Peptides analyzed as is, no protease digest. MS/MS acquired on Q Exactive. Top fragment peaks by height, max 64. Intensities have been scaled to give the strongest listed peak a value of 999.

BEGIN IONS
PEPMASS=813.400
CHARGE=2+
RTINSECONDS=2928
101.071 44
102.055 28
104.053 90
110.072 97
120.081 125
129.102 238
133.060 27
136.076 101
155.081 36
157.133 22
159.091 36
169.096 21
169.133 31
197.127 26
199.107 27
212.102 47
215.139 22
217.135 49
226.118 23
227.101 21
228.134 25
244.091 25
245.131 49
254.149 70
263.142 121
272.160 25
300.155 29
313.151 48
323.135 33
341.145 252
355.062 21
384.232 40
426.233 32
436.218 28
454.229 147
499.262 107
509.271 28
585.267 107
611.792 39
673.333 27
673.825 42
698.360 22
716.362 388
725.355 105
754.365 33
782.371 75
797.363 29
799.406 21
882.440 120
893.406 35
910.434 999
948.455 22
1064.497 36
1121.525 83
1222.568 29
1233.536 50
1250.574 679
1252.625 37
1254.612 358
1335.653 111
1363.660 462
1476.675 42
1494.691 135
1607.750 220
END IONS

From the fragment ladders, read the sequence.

For the precursor at m/z 813.400 in charge state 2+, the neutral mass is 1624.785 Da.

From a start of one proton (1.007), the b ions read from the N-terminal end:
b2 228.134: +227.127 = a gap (could be A + R, or L/I + N, or Q + V, in either order)
b3 384.232: +156.098 = R
b4 499.262: +115.030 = D
b6 725.355: +226.093 = a gap (could be E + P, in either order)
b7 782.371: +57.016 = G
b8 910.434: +128.063 = Q
b10 1064.497: +154.063 = a gap (could be G + P, in either order)
b11 1121.525: +57.028 = G
b12 1250.574: +129.049 = E
b13 1363.660: +113.086 = L/I
b14 1494.691: +131.031 = M
Going from the last b ion to the whole peptide (MH+ minus water): 113.09 = L/I

Partial sequence: <227.127>RD<226.093>GQ<154.063>GELML. Leu and Ile weigh the same, so both are written L.

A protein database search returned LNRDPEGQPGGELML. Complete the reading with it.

The gap of 227.127 is LN, calculated 227.127.
The gap of 226.093 is PE, calculated 226.095.
The gap of 154.063 is PG, calculated 154.074.
Its calculated mass is 1624.788 Da, and the precursor gives 1624.785.

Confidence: firm
Annotation:
101.071  immonium Q
102.055  immonium E
104.053  immonium M
155.081  int(PG)
199.107  int(PE-CO)
212.102  int(PGG)
226.118  int(QP)
227.101  int(PE)
228.134  b2
244.091  int(GGE)
245.131  y2-H2O
263.142  y2
300.155  int(GEL)
341.145  int(PGGE)
384.232  b3
454.229  int(PGGEL)
499.262  b4
585.267  int(PGGELM)
673.333  b13-H2O^2
673.825  b13-NH3^2
698.360  y7-H2O
716.362  y7
725.355  b6
782.371  b7
882.440  a8
893.406  b8-NH3
910.434  b8
1064.497  b10
1121.525  b11
1233.536  b12-NH3
1250.574  b12
1335.653  a13
1363.660  b13
1476.675  b14-H2O
1494.691  b14